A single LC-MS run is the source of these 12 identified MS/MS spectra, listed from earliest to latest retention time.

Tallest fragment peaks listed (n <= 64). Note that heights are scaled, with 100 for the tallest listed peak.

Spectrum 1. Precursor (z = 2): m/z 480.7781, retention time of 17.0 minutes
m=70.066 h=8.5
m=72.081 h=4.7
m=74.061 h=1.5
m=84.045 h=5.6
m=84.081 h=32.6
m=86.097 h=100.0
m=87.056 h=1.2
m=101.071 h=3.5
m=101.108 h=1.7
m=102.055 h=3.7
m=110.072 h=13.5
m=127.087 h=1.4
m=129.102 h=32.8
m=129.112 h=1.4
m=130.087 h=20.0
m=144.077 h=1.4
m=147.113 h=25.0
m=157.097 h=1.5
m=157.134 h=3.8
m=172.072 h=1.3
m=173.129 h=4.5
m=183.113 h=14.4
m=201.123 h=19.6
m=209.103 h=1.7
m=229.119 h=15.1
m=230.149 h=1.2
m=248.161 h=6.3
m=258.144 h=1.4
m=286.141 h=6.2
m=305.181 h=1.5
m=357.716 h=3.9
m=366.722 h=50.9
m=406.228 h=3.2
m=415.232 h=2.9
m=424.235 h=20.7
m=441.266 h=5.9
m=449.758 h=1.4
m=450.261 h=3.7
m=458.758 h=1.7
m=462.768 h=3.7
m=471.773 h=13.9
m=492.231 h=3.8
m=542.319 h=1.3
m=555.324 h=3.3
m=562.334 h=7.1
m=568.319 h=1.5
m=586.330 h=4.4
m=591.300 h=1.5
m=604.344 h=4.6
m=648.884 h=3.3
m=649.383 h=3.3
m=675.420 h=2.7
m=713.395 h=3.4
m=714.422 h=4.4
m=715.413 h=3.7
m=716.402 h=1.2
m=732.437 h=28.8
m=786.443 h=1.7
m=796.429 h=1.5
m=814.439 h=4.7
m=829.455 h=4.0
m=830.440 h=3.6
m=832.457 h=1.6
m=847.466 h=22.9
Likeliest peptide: LDGLRTGTK
Probability correct: 0.99
Annotated peaks: 147.113: y1; 248.161: y2; 305.181: y3; 406.228: y4; 562.334: y5; 675.420: y6; 732.437: y7; 366.722: y7++; 847.466: y8; 424.235: y8++; 229.119: b2; 286.141: b3; 555.324: b5; 713.395: b7; 814.439: b8; 129.102: y1-H2O; 130.087: y1-NH3; 230.149: y2-H2O; 714.422: y7-H2O; 715.413: y7-NH3; 357.716: y7-H2O++; 829.455: y8-H2O; 830.440: y8-NH3; 415.232: y8-H2O++; 796.429: b8-H2O; 201.123: a2; 258.144: a3; 786.443: a8; 471.773: p-H2O++; 74.061: imm(T); 84.081: imm(K-NH3); 86.097: imm(L/I); 101.108: imm(K)

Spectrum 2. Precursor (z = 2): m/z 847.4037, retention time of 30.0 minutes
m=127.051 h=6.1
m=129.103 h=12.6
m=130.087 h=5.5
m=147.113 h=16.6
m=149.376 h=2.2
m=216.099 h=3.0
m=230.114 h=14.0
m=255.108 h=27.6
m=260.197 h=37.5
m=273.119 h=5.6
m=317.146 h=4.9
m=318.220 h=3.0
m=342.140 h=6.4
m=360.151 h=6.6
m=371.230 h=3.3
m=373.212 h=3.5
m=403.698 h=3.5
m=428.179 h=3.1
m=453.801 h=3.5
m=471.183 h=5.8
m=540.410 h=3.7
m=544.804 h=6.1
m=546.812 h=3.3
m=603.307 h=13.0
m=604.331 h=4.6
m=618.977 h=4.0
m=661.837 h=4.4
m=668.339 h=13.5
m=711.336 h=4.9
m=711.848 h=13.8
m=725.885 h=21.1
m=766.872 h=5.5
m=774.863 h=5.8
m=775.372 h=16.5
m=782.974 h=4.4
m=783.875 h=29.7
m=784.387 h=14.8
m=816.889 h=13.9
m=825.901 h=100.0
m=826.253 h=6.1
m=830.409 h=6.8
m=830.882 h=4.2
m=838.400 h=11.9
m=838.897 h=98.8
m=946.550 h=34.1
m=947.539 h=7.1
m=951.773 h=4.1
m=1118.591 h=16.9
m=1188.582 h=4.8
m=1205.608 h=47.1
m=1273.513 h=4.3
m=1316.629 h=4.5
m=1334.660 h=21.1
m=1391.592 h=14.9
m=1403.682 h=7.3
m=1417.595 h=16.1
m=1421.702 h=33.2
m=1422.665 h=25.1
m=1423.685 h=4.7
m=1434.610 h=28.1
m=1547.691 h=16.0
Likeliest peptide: (carb)-TQSESGDVSRNTELK
Probability correct: 0.99
Annotated peaks: 147.113: y1; 260.197: y2; 604.331: y5; 946.550: y8; 1118.591: y10; 1205.608: y11; 603.307: y11++; 1334.660: y12; 1421.702: y13; 711.336: y13++; 775.372: y14++; 273.119: b2; 360.151: b3; 1434.610: b13; 1547.691: b14; 129.103: y1-H2O; 130.087: y1-NH3; 371.230: y3-H2O; 1188.582: y11-NH3; 1316.629: y12-H2O; 1403.682: y13-H2O; 766.872: y14-NH3++; 255.108: b2-H2O; 342.140: b3-H2O; 471.183: b4-H2O; 1417.595: b13-NH3; 838.400: p-H2O++; 838.897: p-NH3++; 216.099: internal-QS

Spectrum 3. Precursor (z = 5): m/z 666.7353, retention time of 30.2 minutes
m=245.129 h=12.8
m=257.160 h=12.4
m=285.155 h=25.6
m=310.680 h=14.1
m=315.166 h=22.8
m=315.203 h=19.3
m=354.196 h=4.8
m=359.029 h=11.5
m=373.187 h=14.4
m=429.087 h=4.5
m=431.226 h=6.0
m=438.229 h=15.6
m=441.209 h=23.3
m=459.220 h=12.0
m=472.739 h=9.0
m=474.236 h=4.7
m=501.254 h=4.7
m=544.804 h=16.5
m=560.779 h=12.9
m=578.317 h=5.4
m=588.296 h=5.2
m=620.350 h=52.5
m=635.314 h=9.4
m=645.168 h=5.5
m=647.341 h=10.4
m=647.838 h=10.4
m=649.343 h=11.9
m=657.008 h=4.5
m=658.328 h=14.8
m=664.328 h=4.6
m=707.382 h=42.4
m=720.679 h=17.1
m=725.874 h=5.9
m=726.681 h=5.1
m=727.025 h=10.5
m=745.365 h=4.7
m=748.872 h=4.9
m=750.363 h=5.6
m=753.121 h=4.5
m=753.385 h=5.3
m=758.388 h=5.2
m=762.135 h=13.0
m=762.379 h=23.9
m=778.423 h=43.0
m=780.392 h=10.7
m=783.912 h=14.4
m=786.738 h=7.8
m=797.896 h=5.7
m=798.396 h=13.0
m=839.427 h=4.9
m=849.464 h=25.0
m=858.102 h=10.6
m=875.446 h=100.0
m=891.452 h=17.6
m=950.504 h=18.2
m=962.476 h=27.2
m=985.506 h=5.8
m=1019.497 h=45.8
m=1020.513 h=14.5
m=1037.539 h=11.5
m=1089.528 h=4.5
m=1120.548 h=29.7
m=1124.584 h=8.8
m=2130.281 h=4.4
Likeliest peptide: AAAAPFQTSQASASAPRHQPASASSTAASPAHPAK selected as M+1
Probability correct: 0.90
Annotated peaks: 315.203: y3; 620.350: y6; 310.680: y6++; 707.382: y7; 354.196: y7++; 778.423: y8; 849.464: y9; 950.504: y10; 1037.539: y11; 1124.584: y12; 725.874: y16++; 657.008: y20+++; 1020.513: y21++; 762.379: y24+++; 891.452: y28+++; 285.155: b4; 758.388: b8; 798.396: b17-H2O++; 257.160: a4; 373.187: internal-PFQ; 474.236: internal-PFQT

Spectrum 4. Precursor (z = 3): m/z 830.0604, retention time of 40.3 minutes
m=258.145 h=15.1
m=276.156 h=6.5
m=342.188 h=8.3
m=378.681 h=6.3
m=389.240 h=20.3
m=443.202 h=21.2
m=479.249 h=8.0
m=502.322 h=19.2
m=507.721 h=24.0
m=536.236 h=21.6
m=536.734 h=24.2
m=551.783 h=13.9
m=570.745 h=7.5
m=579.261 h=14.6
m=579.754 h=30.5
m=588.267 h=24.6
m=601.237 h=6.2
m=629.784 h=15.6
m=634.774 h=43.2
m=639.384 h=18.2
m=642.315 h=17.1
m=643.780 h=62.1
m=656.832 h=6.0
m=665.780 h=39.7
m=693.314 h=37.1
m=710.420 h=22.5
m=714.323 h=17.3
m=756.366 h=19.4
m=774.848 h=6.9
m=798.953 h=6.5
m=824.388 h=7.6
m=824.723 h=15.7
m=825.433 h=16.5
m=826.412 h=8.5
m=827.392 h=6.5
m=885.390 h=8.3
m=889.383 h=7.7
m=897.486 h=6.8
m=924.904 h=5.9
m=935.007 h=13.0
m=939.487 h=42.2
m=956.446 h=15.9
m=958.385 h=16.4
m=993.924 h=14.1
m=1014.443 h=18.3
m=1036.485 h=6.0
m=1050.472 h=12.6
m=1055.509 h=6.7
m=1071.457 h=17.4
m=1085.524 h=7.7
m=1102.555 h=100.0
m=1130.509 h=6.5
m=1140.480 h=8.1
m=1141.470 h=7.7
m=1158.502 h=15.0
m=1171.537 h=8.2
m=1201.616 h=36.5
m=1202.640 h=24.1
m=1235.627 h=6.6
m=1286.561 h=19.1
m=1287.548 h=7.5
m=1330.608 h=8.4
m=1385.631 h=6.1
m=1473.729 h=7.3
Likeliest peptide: NARHYNEEGSQVYNDAHILEK selected as M+1
Probability correct: 0.90
Annotated peaks: 276.156: y2; 389.240: y3; 502.322: y4; 639.384: y5; 710.420: y6; 825.433: y7; 939.487: y8; 1102.555: y9; 551.783: y9++; 1201.616: y10; 1473.729: y13; 342.188: b3; 479.249: b4; 642.315: b5; 756.366: b6; 378.681: b6++; 885.390: b7; 443.202: b7++; 1014.443: b8; 507.721: b8++; 1071.457: b9; 536.236: b9++; 1158.502: b10; 579.754: b10++; 1286.561: b11; 643.780: b11++; 1385.631: b12; 693.314: b12++; 774.848: b13++; 889.383: b15++; 924.904: b16++; 258.145: y2-H2O; 1085.524: y9-NH3; 656.832: y11-NH3++; 1140.480: b10-H2O; 1141.470: b10-NH3; 570.745: b10-H2O++; 634.774: b11-H2O++; 536.734: b9++ isotope

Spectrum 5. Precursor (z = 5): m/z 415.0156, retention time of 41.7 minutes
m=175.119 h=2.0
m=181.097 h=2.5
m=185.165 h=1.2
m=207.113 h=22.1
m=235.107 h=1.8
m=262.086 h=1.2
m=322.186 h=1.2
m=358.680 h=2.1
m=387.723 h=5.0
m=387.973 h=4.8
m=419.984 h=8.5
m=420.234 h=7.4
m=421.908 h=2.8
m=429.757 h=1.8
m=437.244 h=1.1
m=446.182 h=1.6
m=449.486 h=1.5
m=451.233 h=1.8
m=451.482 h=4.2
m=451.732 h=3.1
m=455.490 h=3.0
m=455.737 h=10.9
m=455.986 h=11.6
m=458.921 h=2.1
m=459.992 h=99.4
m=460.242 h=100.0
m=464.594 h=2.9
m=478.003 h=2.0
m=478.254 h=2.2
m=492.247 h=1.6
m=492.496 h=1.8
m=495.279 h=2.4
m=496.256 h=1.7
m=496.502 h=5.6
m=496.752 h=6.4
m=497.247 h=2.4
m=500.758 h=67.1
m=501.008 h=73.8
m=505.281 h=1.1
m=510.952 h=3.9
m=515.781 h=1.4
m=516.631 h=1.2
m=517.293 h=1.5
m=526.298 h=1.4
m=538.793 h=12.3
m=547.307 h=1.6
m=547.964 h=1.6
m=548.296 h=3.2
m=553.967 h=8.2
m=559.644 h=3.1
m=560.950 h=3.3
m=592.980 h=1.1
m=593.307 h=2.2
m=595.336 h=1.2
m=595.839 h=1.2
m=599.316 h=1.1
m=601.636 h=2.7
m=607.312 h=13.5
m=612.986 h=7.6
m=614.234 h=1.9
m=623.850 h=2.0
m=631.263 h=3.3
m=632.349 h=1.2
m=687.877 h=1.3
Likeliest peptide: AYC(cam)ERQGLSMRQIRFR
Probability correct: 0.90
Annotated peaks: 175.119: y1; 322.186: y2; 547.307: y8++; 632.349: y10++; 421.908: y10+++; 464.594: y11+++; 516.631: y12+++; 559.644: y13+++; 612.986: y14+++; 235.107: b2; 429.757: y6-NH3++; 495.279: y7-NH3++; 538.793: y8-NH3++; 595.336: y9-NH3++; 623.850: y10-NH3++; 687.877: y11-NH3++; 207.113: a2; 595.839: y9-NH3++ isotope

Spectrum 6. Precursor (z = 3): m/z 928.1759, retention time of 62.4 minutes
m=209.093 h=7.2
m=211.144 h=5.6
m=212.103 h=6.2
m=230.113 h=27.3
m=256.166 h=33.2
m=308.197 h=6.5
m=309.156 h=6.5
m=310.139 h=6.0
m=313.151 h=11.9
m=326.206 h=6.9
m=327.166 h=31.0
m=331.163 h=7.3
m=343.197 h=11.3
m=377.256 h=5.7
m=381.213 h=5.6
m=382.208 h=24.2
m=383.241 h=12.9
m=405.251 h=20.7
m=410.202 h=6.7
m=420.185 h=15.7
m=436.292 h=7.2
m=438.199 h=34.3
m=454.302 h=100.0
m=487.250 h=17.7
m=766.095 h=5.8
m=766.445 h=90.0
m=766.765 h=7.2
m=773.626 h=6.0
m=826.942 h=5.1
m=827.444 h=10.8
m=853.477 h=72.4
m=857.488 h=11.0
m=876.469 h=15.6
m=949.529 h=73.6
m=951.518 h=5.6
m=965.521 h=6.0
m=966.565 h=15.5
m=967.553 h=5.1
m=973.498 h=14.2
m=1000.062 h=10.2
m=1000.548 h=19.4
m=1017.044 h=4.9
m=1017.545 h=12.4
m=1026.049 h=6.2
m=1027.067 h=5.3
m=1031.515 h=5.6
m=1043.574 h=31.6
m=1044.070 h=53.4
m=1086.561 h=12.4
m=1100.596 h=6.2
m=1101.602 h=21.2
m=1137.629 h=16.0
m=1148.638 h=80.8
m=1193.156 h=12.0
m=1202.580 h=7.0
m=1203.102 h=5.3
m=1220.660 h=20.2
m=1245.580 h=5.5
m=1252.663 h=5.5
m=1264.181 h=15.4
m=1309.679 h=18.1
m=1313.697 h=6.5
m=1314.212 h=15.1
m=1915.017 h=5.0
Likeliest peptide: (carb)-IVSGSPISTPSPSPLPRTPTSTPVHVK
Probability correct: 0.90
Annotated peaks: 383.241: y3; 857.488: y16++; 949.529: y18++; 1000.062: y19++; 1043.574: y20++; 1148.638: y22++; 1220.660: y24++; 1264.181: y25++; 256.166: b2; 343.197: b3; 487.250: b5; 1915.017: b19; 382.208: b4-H2O; 308.197: internal-PLP; 331.163: internal-VSGS; 1044.070: y20++ isotope

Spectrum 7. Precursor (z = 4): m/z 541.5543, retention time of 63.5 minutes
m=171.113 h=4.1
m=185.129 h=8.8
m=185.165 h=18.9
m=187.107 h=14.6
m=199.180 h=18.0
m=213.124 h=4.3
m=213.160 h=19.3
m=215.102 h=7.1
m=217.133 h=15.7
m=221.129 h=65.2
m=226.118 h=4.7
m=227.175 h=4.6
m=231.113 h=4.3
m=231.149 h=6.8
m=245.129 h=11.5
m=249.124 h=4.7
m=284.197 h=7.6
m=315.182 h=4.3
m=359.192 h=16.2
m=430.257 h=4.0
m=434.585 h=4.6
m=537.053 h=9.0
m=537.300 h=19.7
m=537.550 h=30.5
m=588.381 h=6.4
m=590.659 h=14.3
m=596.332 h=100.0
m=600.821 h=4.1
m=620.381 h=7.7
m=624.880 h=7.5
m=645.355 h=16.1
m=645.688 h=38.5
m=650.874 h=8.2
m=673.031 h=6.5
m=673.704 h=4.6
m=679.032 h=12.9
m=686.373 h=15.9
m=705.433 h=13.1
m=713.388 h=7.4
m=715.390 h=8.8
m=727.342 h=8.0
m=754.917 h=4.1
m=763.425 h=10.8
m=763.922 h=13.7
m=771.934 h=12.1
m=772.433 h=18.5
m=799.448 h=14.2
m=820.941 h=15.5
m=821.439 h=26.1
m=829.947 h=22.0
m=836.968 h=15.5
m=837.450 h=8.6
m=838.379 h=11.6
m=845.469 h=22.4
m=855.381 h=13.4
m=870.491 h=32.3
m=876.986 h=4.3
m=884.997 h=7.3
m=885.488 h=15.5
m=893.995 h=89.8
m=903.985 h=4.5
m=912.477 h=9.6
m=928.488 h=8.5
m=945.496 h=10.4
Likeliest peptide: KTFPFLEGLRDRDLITNK
Probability correct: 0.99
Annotated peaks: 588.381: y5; 430.257: y7++; 650.874: y11++; 715.390: y12++; 771.934: y13++; 845.469: y14++; 893.995: y15++; 596.332: y15+++; 645.355: y16+++; 679.032: y17+++; 673.031: b17+++; 686.373: y6-NH3; 763.425: y13-NH3++; 836.968: y14-NH3++; 884.997: y15-H2O++; 885.488: y15-NH3++; 213.124: b2-NH3; 537.053: p-H2O++++; 537.300: p-NH3++++; 537.550: p-NH3++++ isotope; 763.922: y13-NH3++ isotope; 772.433: y13++ isotope

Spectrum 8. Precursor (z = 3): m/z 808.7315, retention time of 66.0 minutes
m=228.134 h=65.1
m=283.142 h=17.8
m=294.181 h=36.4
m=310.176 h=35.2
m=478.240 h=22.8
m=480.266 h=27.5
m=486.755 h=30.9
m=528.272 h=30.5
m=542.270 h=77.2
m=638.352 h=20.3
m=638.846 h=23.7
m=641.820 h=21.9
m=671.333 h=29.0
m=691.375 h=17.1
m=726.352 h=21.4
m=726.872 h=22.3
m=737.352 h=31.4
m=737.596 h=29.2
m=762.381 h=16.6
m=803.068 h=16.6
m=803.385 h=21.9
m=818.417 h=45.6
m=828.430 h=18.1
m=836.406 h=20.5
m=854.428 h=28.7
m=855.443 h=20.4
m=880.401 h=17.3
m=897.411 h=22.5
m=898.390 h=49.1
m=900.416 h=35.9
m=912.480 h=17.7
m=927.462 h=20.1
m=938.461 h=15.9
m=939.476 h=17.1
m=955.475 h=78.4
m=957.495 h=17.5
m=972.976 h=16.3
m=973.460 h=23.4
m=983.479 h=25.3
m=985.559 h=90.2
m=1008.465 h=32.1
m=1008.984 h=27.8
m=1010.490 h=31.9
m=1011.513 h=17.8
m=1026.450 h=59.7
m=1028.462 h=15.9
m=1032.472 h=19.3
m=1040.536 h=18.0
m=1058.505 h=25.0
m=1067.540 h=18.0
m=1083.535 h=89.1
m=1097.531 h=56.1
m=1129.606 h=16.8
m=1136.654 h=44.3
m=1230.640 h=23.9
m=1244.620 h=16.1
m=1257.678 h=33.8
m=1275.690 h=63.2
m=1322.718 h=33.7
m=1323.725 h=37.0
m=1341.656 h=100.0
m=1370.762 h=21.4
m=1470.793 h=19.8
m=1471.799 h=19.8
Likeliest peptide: (carb)-TFLQREHQPFSLQC(cam)EAVYK
Probability correct: 0.99
Annotated peaks: 310.176: y2; 897.411: y7; 1010.490: y8; 1097.531: y9; 1244.620: y10; 1341.656: y11; 671.333: y11++; 818.417: b6; 955.475: b7; 478.240: b7++; 1083.535: b8; 542.270: b8++; 828.430: b13++; 1008.465: b16++; 880.401: y7-NH3; 726.352: y12-H2O++; 1058.505: y17-NH3++; 938.461: b7-NH3; 803.068: p-NH3+++

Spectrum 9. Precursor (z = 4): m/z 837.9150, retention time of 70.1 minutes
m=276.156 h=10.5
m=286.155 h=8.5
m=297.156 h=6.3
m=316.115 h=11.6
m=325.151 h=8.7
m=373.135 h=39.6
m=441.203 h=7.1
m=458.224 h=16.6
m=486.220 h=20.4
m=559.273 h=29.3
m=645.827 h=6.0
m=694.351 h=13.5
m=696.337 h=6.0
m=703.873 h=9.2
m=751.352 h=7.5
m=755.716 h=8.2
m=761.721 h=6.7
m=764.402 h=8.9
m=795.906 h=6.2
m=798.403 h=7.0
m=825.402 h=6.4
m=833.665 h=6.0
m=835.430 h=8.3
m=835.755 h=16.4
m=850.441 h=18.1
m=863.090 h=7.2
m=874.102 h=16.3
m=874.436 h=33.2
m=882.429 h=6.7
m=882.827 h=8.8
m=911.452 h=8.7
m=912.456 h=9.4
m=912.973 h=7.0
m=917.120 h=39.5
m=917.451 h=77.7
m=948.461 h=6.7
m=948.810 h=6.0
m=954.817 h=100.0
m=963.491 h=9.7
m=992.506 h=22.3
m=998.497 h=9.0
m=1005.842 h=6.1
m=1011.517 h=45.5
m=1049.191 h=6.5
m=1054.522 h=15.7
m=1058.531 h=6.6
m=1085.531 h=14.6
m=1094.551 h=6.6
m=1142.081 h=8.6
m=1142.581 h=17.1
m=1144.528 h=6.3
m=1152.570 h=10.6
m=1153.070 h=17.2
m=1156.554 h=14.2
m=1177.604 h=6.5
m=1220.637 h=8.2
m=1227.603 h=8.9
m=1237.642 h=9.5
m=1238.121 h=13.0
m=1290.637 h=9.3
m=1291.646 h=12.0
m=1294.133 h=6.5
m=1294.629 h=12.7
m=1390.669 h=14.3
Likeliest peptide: DAEGILEDLQSYRGAGHEIREAIQHPADEK selected as M+1
Probability correct: 0.90
Annotated peaks: 276.156: y2; 559.273: y5; 696.337: y6; 703.873: y12++; 835.755: y22+++; 874.102: y23+++; 917.120: y24+++; 954.817: y25+++; 992.506: y26+++; 1011.517: y27+++; 1054.522: y28+++; 316.115: b3; 373.135: b4; 486.220: b5; 458.224: a5; 874.436: y23+++ isotope; 917.451: y24+++ isotope

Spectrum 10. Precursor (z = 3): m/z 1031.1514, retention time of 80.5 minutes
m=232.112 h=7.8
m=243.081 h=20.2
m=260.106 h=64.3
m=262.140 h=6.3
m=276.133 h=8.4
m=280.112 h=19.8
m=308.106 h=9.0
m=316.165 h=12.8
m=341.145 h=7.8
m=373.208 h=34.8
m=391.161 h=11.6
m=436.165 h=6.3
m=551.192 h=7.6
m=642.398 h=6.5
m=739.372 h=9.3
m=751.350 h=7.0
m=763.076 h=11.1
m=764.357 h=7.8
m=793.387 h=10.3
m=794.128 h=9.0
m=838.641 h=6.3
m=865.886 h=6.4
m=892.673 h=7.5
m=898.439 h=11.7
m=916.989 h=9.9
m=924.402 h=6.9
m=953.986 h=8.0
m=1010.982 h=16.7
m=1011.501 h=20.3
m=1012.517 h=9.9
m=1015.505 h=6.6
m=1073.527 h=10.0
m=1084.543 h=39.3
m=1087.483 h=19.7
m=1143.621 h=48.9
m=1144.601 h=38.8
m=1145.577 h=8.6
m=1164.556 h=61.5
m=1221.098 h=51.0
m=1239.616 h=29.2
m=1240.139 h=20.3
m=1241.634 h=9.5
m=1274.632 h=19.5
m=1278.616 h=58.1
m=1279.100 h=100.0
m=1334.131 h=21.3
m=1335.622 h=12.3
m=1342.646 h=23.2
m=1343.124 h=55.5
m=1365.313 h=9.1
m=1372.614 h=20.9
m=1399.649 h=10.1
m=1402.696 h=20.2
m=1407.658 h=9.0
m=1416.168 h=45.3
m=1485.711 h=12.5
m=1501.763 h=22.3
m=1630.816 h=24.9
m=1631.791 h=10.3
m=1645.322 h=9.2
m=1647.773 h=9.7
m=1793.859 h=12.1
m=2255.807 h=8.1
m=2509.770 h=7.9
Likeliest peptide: VC(cam)FQDLC(cam)FNLYEVELSNRQGENIDK selected as M+1
Probability correct: 0.90
Annotated peaks: 262.140: y2; 1073.527: y9; 1402.696: y12; 1501.763: y13; 1630.816: y14; 1793.859: y15; 953.986: y16++; 1010.982: y17++; 1084.543: y18++; 1164.556: y19++; 1221.098: y20++; 1278.616: y21++; 1342.646: y22++; 1416.168: y23++; 260.106: b2; 1334.131: y22-NH3++; 1407.658: y23-NH3++; 232.112: a2; 276.133: internal-FQ; 280.112: internal-C(cam)F-CO; 308.106: internal-C(cam)F; 391.161: internal-FQD; 436.165: internal-C(cam)FQ; 551.192: internal-C(cam)FQD

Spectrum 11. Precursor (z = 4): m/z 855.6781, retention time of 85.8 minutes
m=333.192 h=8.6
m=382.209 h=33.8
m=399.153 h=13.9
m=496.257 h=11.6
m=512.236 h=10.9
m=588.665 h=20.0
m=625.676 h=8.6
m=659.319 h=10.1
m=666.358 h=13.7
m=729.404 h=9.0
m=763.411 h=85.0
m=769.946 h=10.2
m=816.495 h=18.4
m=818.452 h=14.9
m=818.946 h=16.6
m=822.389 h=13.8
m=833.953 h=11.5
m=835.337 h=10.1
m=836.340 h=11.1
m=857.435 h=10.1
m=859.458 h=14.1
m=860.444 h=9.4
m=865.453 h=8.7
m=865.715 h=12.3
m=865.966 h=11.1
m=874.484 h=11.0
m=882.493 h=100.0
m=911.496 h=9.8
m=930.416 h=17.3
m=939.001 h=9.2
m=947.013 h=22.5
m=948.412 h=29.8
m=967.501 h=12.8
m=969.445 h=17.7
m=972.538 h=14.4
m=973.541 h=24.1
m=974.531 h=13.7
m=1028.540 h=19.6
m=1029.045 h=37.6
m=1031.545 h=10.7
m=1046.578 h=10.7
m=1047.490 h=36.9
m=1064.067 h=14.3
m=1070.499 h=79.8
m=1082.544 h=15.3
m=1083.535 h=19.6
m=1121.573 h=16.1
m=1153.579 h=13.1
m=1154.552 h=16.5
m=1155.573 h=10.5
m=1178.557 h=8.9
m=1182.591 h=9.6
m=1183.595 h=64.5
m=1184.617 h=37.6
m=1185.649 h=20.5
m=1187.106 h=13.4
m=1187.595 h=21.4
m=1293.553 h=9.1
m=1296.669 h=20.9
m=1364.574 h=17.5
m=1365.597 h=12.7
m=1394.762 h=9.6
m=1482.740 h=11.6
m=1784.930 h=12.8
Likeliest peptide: (carb)-FFDHSGTLVMDAYEPEISRLHDSLAIERK
Probability correct: 0.90
Annotated peaks: 816.495: y7; 833.953: y14++; 882.493: y15++; 588.665: y15+++; 947.013: y16++; 1028.540: y17++; 1064.067: y18++; 1121.573: y19++; 1187.106: y20++; 835.337: b7; 948.412: b8; 1047.490: b9; 1293.553: b11; 1364.574: b12; 930.416: b8-H2O; 1029.045: y17++ isotope

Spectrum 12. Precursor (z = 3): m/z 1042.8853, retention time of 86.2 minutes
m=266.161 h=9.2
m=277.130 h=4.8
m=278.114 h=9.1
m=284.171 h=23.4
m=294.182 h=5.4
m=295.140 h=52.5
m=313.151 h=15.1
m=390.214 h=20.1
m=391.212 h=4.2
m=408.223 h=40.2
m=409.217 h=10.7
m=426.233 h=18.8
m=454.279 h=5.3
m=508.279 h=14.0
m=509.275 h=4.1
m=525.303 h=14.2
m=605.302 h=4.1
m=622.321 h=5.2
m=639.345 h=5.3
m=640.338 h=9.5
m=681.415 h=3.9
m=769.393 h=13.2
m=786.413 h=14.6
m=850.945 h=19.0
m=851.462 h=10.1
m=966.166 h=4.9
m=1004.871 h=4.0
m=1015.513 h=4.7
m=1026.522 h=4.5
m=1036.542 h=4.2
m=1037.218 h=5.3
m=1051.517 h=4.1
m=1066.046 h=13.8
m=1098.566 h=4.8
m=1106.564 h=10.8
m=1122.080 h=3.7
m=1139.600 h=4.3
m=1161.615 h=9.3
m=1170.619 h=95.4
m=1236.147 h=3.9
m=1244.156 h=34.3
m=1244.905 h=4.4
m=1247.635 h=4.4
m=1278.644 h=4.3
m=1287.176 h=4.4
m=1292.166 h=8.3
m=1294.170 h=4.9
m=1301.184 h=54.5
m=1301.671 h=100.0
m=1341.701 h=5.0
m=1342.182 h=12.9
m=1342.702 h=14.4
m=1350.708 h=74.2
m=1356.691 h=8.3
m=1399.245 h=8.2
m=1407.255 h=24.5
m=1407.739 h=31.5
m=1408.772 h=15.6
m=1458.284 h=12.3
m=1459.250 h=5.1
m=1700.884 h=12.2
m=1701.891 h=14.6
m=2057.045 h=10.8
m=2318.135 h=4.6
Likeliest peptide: NPTIVNFPITNVDLREYLSEEVQAVHK selected as M+1
Probability correct: 0.90
Annotated peaks: 284.171: y2; 454.279: y4; 681.415: y6; 1026.522: y9; 1139.600: y10; 1700.884: y14; 850.945: y14++; 1122.080: y19++; 1170.619: y20++; 1244.156: y21++; 1301.184: y22++; 1350.708: y23++; 1407.255: y24++; 313.151: b3; 426.233: b4; 525.303: b5; 639.345: b6; 786.413: b7; 266.161: y2-H2O; 1161.615: y20-H2O++; 1292.166: y22-H2O++; 1341.701: y23-H2O++; 1342.182: y23-NH3++; 295.140: b3-H2O; 408.223: b4-H2O; 508.279: b5-NH3; 622.321: b6-NH3; 769.393: b7-NH3; 1407.739: b13-H2O; 1036.542: p-H2O+++; 1701.891: y14 isotope

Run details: This one is from Homo sapiens. Conditions of this sample: strain: U2OS; treatment: untreated; time: 0 h; extract: His10-SUMO-2 conjugate purification (denaturing). The protease used was trypsin. The technique used to fragment the peptides was HCD.